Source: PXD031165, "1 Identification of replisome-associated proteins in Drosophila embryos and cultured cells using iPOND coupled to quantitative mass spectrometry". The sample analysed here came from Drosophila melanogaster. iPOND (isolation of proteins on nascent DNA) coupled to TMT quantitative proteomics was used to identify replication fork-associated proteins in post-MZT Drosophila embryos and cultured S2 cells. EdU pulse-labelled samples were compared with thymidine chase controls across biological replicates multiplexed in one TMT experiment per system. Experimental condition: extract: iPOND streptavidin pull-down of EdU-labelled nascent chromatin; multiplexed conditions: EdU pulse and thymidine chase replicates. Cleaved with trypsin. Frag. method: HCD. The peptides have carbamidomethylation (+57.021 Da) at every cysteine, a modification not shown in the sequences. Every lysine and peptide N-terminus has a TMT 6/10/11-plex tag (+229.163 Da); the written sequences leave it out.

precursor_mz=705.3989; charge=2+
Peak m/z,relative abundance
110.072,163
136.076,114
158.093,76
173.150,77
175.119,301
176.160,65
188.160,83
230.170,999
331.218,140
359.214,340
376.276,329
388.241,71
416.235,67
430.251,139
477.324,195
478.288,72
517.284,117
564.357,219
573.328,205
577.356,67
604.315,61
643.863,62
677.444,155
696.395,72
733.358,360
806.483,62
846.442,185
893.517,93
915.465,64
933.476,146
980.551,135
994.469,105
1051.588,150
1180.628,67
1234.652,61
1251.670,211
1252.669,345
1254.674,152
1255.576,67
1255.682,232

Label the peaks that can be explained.
230.17	intact tag
331.22	a1
359.21	b1
376.28	y1
430.25	b2
477.32	y2
517.28	b3
564.36	y3
604.32	b4
677.44	y4
696.40	precursor-H2O++
733.36	b5
806.48	y5
846.44	b6
893.52	y6
915.47	b7-H2O
933.48	b7
980.55	y7
1051.59	y8

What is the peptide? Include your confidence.
EASSELSTK
Est. probability: 99%
Could also be: none found

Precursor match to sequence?
m/z (calc) = 705.3980; error = +1.2 ppm.

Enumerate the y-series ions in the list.
y1, y2, y3, y4, y5, y6, y7 and y8.